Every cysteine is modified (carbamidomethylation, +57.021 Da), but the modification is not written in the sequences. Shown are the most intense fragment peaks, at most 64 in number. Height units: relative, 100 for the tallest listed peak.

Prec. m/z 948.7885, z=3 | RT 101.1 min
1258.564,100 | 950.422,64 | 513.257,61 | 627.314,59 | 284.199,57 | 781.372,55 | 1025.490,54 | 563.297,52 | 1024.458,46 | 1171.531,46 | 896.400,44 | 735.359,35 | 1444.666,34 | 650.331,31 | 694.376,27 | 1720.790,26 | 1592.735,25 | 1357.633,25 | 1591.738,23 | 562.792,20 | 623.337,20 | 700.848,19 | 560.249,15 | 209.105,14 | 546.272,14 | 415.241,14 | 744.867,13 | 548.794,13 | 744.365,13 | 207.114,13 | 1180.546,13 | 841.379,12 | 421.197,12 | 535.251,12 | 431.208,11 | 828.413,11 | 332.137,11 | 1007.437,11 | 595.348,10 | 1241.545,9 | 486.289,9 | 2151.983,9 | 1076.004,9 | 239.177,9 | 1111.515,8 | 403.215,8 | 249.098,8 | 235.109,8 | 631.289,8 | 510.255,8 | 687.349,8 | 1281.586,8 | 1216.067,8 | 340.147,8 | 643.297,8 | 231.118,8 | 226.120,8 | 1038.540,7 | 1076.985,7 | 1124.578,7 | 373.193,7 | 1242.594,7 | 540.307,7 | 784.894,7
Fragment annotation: 207.114 [int(FS-28)], 209.105 [int(AH)], 226.120 [int(PQ)], 231.118 [int(VM)], 235.109 [int(FS)], 284.199 [b3], 332.137 [int(PD(-18.01)H)], 340.147 [int(MAH)], 415.241 [b4], 431.208 [int(PD(-18.01)HV)], 513.257 [b10^2], 546.272 [y4-17], 560.249 [int(PD(-18.01)HVE)], 562.792 [b11^2], 563.297 [y4], 595.348 [a6], 623.337 [b6], 627.314 [b12^2], 650.331 [y5], 694.376 [b7], 700.848 [b13^2], 735.359 [b14-18^2], 744.365 [b14^2], 744.867 [b14^2 M+1], 781.372 [y6], 784.894 [b15-18^2], 828.413 [b16-18^2], 896.400 [y7], 1007.437 [y8-17], 1024.458 [y8], 1111.515 [y19^2], 1124.578 [b11], 1171.531 [y9], 1241.545 [y10-17], 1258.564 [y10], 1357.633 [y11], 1444.666 [y12], 1591.738 [y13], 1592.735 [y13 M+1], 1720.790 [y14]
Interpretation: AIVMAHAPD(-18.01)HVEFSVSFQDMSPQYR - 0.85
Modifications: dehydration on D9; Monoisotopic mass: 2843.3160 Da; Mass error: +9.7 ppm; Matched intensity: 76%; Bonds covered: 16 of 24

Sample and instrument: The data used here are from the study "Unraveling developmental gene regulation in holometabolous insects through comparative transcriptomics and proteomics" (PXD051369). The material is from Bombyx mori. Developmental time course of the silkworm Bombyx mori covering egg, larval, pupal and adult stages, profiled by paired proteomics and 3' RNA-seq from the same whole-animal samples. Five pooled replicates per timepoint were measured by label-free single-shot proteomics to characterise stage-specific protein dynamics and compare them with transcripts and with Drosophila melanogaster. The sample: material: whole animal; time: egg, freshly laid (white); stage: egg. The proteins had been digested by trypsin. Mass spectrometer: Orbitrap Exploris 480. Fragmentation method: HCD.